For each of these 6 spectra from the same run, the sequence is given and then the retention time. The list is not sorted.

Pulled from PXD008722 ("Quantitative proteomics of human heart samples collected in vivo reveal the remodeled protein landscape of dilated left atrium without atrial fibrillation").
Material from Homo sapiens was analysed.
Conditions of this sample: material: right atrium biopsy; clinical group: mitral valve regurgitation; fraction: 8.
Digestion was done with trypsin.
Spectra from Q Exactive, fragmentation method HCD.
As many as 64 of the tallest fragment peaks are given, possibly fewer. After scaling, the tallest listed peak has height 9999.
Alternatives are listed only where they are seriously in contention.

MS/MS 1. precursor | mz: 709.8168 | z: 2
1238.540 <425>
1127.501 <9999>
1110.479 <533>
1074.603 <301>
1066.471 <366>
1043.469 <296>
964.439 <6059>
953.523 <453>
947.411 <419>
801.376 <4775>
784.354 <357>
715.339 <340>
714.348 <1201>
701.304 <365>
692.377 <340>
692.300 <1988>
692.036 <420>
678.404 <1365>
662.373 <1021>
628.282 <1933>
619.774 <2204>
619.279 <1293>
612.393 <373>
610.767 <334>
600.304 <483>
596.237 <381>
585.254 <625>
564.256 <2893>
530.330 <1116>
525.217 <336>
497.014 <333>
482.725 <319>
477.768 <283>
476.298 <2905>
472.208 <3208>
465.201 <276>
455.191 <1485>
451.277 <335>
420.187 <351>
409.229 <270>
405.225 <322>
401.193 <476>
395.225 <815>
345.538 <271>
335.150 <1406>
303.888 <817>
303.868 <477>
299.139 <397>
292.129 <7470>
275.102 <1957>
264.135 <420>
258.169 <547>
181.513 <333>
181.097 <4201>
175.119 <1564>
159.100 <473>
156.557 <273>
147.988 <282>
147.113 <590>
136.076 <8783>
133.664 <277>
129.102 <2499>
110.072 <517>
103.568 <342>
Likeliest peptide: YQYYSNKHC(cam)R (high, 99%)
Labelled peaks: {"immonium H": 110.072, "immonium Y": 136.076, "y1+": 175.119, "a2+": 264.135, "b2-NH3+": 275.102, "b2+": 292.129, "y2+": 335.150, "y6++": 401.193, "b3+": 455.191, "y3+": 472.208, "y7++": 482.725, "y8++": 564.256, "y4+": 600.304, "y9-H2O++": 619.279, "y9-NH3++": 619.774, "y9++": 628.282, "p-NH3++": 701.304, "y5+": 714.348, "y6-NH3+": 784.354, "y6+": 801.376, "b7+": 947.411, "y7+": 964.439, "b8-H2O+": 1066.471, "y8-NH3+": 1110.479, "y8+": 1127.501, "y9-NH3+": 1238.540}
Recorded at 7.6 min

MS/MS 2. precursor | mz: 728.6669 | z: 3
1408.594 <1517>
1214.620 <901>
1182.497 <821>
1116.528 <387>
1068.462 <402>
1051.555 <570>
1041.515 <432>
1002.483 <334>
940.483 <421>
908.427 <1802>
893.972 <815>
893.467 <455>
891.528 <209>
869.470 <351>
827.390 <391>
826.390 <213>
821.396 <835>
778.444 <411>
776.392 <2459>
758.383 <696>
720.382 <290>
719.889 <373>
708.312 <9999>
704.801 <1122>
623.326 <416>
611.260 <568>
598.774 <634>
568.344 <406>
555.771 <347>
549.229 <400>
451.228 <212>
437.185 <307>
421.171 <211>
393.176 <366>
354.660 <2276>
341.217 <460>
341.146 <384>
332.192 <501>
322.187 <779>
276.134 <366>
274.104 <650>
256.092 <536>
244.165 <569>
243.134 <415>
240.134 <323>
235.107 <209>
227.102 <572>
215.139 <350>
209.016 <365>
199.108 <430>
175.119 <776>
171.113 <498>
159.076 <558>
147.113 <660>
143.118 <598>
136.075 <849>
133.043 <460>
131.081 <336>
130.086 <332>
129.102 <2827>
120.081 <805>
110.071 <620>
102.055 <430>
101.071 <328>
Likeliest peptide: ASDFQKVPEGGC(cam)SLPC(cam)EFR (high, 99%)
Labelled peaks: {"immonium Q": 101.071, "immonium E": 102.055, "immonium F": 120.081, "a2+": 131.081, "immonium C(cam)": 133.043, "b2+": 159.076, "y1+": 175.119, "internal PE-CO": 199.108, "internal PE": 227.102, "b3-H2O+": 256.092, "b3+": 274.104, "internal FQ": 276.134, "y2+": 322.187, "internal PEGG": 341.146, "y5++": 354.660, "a4+": 393.176, "b4+": 421.171, "y3+": 451.228, "b5+": 549.229, "y4+": 611.260, "y12++": 704.801, "y5+": 708.312, "b7-H2O+": 758.383, "b7+": 776.392, "y6+": 821.396, "y7+": 908.427, "b9+": 1002.483, "y8+": 1068.462, "b11+": 1116.528, "y10+": 1182.497, "y12+": 1408.594}
Recorded at 38.1 min

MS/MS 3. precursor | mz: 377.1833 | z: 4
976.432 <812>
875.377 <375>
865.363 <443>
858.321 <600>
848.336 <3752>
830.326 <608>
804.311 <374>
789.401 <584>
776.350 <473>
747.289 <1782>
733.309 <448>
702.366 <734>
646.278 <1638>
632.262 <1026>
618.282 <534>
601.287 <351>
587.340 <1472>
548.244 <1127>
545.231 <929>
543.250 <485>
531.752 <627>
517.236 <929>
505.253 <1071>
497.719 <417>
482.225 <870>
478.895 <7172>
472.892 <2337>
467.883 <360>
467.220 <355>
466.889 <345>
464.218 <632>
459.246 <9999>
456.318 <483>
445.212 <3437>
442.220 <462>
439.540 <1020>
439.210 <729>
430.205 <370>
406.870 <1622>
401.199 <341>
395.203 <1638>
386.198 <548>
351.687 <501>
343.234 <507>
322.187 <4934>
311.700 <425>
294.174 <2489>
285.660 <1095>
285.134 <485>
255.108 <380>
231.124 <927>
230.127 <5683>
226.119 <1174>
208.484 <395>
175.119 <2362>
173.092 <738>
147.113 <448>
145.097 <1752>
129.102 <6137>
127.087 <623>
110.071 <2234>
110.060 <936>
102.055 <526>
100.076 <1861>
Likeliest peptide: ATDRGSESDKHFR (high, 99%)
Labelled peaks: {"immonium E": 102.055, "immonium H": 110.071, "a2+": 145.097, "b2+": 173.092, "y1+": 175.119, "y3++": 230.127, "internal HF": 285.134, "y4-NH3++": 285.660, "y4++": 294.174, "y2+": 322.187, "y5++": 351.687, "y6-H2O++": 386.198, "y6++": 395.203, "y10+++": 406.870, "internal TDRG": 430.205, "y3-NH3+": 442.220, "y11+++": 445.212, "y3+": 459.246, "y12+++": 478.895, "y9++": 531.752, "y4+": 587.340, "y10-NH3++": 601.287, "y5+": 702.366, "y6+": 789.401}
Recorded at 5.4 min

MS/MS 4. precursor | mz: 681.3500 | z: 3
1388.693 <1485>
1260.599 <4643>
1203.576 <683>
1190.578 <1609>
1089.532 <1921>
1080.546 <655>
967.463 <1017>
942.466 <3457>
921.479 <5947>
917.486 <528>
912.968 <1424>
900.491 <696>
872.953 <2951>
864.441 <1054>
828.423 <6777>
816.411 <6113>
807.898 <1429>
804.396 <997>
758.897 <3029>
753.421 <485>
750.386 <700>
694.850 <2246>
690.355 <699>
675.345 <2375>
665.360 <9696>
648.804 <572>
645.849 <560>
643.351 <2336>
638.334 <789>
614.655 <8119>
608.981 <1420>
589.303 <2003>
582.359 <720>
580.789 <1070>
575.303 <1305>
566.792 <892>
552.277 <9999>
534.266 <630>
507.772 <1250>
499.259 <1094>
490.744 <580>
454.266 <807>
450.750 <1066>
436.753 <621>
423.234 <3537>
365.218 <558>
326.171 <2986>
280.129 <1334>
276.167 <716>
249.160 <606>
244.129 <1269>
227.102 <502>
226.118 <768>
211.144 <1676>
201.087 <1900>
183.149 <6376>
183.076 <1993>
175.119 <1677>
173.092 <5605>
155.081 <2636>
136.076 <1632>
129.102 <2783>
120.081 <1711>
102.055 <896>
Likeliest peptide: EAPIDKKGNFNYIEFTR (high, 99%)
Labelled peaks: {"a1+": 102.055, "immonium F": 120.081, "immonium Y": 136.076, "a2+": 173.092, "y1+": 175.119, "b2-H2O+": 183.076, "internal PI-CO": 183.149, "b2+": 201.087, "internal PI": 211.144, "internal DK": 244.129, "y2+": 276.167, "b3-H2O+": 280.129, "internal PID": 326.171, "y3+": 423.234, "internal PIDK": 454.266, "y4-H2O+": 534.266, "y4+": 552.277, "internal PIDKK": 582.359, "y15+++": 614.655, "y16+++": 638.334, "y5+": 665.360, "p-H2O+++": 675.345, "y11++": 694.850, "y12-NH3++": 750.386, "y12++": 758.897, "y13-NH3++": 807.898, "y13++": 816.411, "y6+": 828.423, "y14-NH3++": 864.441, "y14++": 872.953, "y15-NH3++": 912.968, "y15++": 921.479, "y7+": 942.466, "y8+": 1089.532, "y9+": 1203.576, "y10+": 1260.599, "y11+": 1388.693}
Recorded at 36.9 min

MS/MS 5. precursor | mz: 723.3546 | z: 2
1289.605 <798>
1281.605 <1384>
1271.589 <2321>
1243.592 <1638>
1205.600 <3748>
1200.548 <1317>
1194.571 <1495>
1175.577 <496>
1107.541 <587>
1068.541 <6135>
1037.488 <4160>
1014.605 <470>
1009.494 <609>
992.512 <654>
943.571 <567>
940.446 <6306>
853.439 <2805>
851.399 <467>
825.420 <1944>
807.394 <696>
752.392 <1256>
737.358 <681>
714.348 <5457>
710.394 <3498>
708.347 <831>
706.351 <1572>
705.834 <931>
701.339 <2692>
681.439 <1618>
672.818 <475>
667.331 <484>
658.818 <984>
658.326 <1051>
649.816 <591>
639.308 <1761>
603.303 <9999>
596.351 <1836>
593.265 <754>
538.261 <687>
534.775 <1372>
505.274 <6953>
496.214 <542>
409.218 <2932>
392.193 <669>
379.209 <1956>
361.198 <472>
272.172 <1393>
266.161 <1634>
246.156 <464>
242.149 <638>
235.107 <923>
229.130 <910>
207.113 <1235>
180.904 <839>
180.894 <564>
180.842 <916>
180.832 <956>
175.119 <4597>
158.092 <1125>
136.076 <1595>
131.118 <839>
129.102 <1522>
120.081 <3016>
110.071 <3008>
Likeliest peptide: FSSDRTITEYAR (high, 99%)
Labelled peaks: {"immonium F": 120.081, "immonium Y": 136.076, "y1-NH3+": 158.092, "y1+": 175.119, "a2+": 207.113, "y2-NH3+": 229.130, "b2+": 235.107, "y2+": 246.156, "y3-NH3+": 392.193, "y3+": 409.218, "y8++": 505.274, "y4+": 538.261, "b5+": 593.265, "y5+": 639.308, "y11++": 649.816, "p-H2O++": 714.348, "y6+": 752.392, "b7+": 807.394, "y7+": 853.439, "y8-NH3+": 992.512, "a9+": 1009.494, "b9+": 1037.488, "y9-NH3+": 1107.541, "y10-NH3+": 1194.571, "b10+": 1200.548, "a11+": 1243.592, "b11+": 1271.589, "y11-NH3+": 1281.605}
Recorded at 22.5 min

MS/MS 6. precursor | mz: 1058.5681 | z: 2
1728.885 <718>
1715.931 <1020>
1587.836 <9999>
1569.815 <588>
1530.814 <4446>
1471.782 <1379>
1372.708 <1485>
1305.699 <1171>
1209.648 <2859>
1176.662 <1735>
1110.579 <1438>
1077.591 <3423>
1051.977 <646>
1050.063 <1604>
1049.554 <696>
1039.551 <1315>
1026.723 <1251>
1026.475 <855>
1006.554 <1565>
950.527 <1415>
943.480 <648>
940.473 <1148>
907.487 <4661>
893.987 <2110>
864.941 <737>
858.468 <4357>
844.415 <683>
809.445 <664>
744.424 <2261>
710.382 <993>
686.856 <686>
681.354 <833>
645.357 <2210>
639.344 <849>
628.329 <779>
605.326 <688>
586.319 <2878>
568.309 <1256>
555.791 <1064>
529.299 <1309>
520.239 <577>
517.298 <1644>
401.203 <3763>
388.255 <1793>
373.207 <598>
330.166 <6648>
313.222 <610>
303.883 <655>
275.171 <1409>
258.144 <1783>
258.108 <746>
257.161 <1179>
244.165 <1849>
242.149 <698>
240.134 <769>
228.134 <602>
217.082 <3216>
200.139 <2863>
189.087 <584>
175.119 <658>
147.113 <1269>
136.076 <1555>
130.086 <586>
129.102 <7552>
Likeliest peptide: SELAKGPQEVAVYVQELQK (high, 99%)
Labelled peaks: {"y1-H2O+": 129.102, "y1-NH3+": 130.086, "immonium Y": 136.076, "y1+": 147.113, "a2+": 189.087, "internal AK": 200.139, "b2+": 217.082, "internal VQ": 228.134, "internal LQ": 242.149, "y2-H2O+": 257.161, "internal QE": 258.108, "y2-NH3+": 258.144, "y2+": 275.171, "internal LAK": 313.222, "b3+": 330.166, "a4+": 373.207, "y3+": 388.255, "b4+": 401.203, "y4+": 517.298, "internal YVQE": 520.239, "b5+": 529.299, "b11++": 555.791, "b6-H2O+": 568.309, "b6+": 586.319, "b12++": 605.326, "y5-NH3+": 628.329, "y5+": 645.357, "b13++": 686.856, "y6+": 744.424, "y15++": 858.468, "b16++": 864.941, "y16++": 893.987, "y7+": 907.487, "b9+": 940.473, "y17++": 950.527, "y8+": 1006.554, "p-H2O++": 1049.554, "p-NH3++": 1050.063, "y9+": 1077.591, "b11+": 1110.579, "y10+": 1176.662, "b12+": 1209.648, "y11+": 1305.699, "b13+": 1372.708, "b14+": 1471.782, "y13+": 1530.814, "y14-H2O+": 1569.815, "y14+": 1587.836, "y15+": 1715.931, "b16+": 1728.885}
Recorded at 51.3 min